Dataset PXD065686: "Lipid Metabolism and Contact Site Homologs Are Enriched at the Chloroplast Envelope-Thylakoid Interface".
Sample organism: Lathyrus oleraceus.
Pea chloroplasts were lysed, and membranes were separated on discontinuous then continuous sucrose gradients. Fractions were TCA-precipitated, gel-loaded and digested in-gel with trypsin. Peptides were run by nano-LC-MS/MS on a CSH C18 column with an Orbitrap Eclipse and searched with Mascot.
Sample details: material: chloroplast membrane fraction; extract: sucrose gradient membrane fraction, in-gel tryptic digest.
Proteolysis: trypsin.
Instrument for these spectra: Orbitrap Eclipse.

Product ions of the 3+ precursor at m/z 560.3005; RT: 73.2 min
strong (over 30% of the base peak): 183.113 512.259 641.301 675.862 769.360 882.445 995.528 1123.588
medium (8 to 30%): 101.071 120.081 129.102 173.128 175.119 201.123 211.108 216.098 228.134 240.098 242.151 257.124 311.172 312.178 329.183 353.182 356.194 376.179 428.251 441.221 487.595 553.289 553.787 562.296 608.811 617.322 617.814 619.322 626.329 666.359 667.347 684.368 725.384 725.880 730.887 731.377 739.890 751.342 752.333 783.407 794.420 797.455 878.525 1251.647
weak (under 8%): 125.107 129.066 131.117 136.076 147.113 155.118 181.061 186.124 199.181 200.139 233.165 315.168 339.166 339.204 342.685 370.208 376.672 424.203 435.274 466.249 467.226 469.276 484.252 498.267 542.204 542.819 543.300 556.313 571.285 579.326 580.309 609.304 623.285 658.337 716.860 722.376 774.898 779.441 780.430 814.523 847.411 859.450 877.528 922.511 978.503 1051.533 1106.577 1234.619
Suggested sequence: LSQVQQLLQEAEHR
Match probability: 0.99
Modified residues: none
Chemical formula: C71H119N23O24
Calculated mass: 1677.8798 Da
Error: -0.1 ppm
Intensity explained: 75%
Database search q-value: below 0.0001
Protein: Prokaryotic-type class I peptide chain release factors domain-containing protein (KIW84_042112, A0A9D5AS68)
Protein positions: 71-84
Measured neutral mass: 1677.880 Da
Residues whose order the peaks leave open: none
Labelled peaks: 769.360 [y(6)] | 882.445 [y(7)] | 641.301 [y(5)] | 995.528 [y(8)] | 1123.588 [y(9)] | 183.113 [b(2)-H2O] | 675.862 [y(11) 2+] | 512.259 [y(4)] | 783.407 [y(13) 2+] | 617.322 [y(10)-H2O 2+] | 312.178 [y(2)] | 617.814 [y(10)-NH3 2+] | 173.128 [a(2)] | 216.098 [internal SQ] | 201.123 [b(2)] | 175.119 [y(1)] | 731.377 [y(12)-NH3 2+] | 752.333 [y(6)-NH3] | 1251.647 [y(10)] | 684.368 [b(6)] | 441.221 [y(3)] | 730.887 [y(12)-H2O 2+] | 626.329 [y(10) 2+] | 228.134 [internal QV] | 101.071 [imm Q] | 739.890 [y(12) 2+] | 356.194 [internal QVQ] | 311.172 [b(3)-H2O] | 667.347 [b(6)-NH3] | 562.296 [y(9) 2+] | 553.787 [y(9)-NH3 2+] | 666.359 [b(6)-H2O] | 553.289 [y(9)-H2O 2+] | 257.124 [internal QQ] | 428.251 [b(4)] | 242.151 [internal QL] | 329.183 [b(3)] | 797.455 [b(7)] | 751.342 [y(6)-H2O] | 376.179 [y(6)-H2O 2+] | 774.898 [y(13)-NH3 2+] | 200.139 [internal QV-CO] | 315.168 [internal SQV] | 1234.619 [y(10)-NH3] | 623.285 [y(5)-H2O] | 376.672 [y(6)-NH3 2+] | 780.430 [b(7)-NH3] | 370.208 [internal QQL] | 469.276 [internal VQQL] | 498.267 [y(8) 2+] | 779.441 [b(7)-H2O] | 978.503 [y(8)-NH3] | 556.313 [b(5)] | 484.252 [internal QVQQ]